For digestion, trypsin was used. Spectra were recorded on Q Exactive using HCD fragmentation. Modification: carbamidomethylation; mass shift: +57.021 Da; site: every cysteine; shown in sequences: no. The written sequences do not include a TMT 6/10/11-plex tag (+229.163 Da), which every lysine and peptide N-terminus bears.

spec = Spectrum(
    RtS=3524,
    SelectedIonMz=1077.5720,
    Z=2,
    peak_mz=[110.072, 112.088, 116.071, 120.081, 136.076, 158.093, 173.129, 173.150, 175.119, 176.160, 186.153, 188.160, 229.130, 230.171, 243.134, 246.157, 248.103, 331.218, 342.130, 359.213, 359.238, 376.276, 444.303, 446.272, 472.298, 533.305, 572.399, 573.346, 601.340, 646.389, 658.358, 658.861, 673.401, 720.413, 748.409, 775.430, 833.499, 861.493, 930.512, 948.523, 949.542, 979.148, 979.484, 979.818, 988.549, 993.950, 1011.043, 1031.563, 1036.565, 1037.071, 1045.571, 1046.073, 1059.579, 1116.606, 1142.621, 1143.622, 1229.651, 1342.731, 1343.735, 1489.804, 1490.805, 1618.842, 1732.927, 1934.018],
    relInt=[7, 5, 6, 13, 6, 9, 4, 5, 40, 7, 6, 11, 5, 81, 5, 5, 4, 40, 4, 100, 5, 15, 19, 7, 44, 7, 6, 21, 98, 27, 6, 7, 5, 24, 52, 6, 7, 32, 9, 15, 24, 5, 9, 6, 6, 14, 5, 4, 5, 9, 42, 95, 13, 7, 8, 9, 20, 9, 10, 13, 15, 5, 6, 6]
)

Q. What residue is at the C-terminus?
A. R, that is, arginine.

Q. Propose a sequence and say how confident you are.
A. ELEFLSM[Oxidation]ANVELSSLAR
Estimated probability: 0.99
Runners-up: none in contention

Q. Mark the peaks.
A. {"112.088": "imm. R-NH3", "120.081": "imm. F", "158.093": "y1-NH3", "175.119": "y1", "229.130": "y2-NH3", "230.171": "whole tag", "243.134": "int(LE)", "246.157": "y2", "331.218": "a1", "359.213": "b1", "359.238": "y3", "444.303": "a2", "446.272": "y4", "472.298": "b2", "533.305": "y5", "573.346": "a3", "601.340": "b3", "646.389": "y6", "720.413": "a4", "748.409": "b4", "775.430": "y7", "833.499": "a5", "861.493": "b5", "930.512": "b6-H2O", "948.523": "b6", "988.549": "y9", "1031.563": "b7-CH4SO", "1045.571": "precursor-CH4SO++", "1046.073": "precursor-CH4SO++ isotope", "1059.579": "y10", "1142.621": "y11-CH4SO", "1143.622": "y11-CH4SO isotope", "1229.651": "y12-CH4SO", "1342.731": "y13-CH4SO", "1343.735": "y13-CH4SO isotope", "1489.804": "y14-CH4SO", "1490.805": "y14-CH4SO isotope", "1618.842": "y15-CH4SO"}

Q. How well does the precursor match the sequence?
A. Calculation gives m/z 1077.5693, hence an error of +2.5 ppm.

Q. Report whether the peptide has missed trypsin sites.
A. There are none.

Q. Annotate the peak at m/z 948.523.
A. The ion b6 accounts for m/z 948.523: the first 6 residues (ELEFLS), charge 1+.